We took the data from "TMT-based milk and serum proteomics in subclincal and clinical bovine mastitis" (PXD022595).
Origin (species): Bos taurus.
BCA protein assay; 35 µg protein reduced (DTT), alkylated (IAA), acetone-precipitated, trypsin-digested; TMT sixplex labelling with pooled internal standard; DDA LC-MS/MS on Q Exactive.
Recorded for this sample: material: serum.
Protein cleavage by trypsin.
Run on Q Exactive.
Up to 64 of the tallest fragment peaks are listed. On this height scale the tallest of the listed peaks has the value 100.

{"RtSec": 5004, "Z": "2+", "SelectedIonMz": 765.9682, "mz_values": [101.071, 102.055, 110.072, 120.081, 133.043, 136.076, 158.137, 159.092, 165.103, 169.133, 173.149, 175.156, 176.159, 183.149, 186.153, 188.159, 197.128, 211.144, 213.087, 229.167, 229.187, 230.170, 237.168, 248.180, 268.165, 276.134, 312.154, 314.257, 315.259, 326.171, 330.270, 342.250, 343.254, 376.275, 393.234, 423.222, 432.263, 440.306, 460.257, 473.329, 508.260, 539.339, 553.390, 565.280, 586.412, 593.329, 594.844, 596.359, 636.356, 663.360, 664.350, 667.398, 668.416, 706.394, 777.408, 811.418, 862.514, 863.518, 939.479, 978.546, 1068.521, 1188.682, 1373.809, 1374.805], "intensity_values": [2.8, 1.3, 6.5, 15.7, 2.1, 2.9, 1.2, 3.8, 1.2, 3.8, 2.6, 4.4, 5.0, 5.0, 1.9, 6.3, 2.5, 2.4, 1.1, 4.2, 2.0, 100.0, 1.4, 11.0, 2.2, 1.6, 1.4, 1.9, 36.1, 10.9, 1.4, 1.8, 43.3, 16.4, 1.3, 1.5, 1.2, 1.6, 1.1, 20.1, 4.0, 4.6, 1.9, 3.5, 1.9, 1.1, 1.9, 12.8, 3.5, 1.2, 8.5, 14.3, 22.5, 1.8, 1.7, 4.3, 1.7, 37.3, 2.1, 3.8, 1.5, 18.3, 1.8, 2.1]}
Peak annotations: 376.275 is y1, 539.339 is y2, 596.359 is y3, 667.398 is y4, 863.518 is y6, 432.263 is y6++, 978.546 is y7, 1188.682 is y9, 594.844 is y9++, 343.254 is b1, 440.306 is b2, 553.390 is b3, 668.416 is b4, 315.259 is a1, 169.133 is int PV-CO, 183.149 is int PL-CO, 197.128 is int PV, 211.144 is int PL, 213.087 is int DP, 268.165 is int PVA, 312.154 is int DPV, 326.171 is int PLD, 423.222 is int PLDP, 593.329 is int PLDPVA, 136.076 is immonium Y, 230.170 is intact tag
Top candidate: [+229.1629]-IPLDPVAGYK[+229.1629]
Assignment confidence: 99%
Modifications: a TMT 6/10/11-plex tag on the N-terminus and a TMT 6/10/11-plex tag on K10 | Formula: C67[13C]8H121N13[15N]2O18 | Cleavages seen: 8 of 9 | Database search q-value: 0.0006 | Species: Bos taurus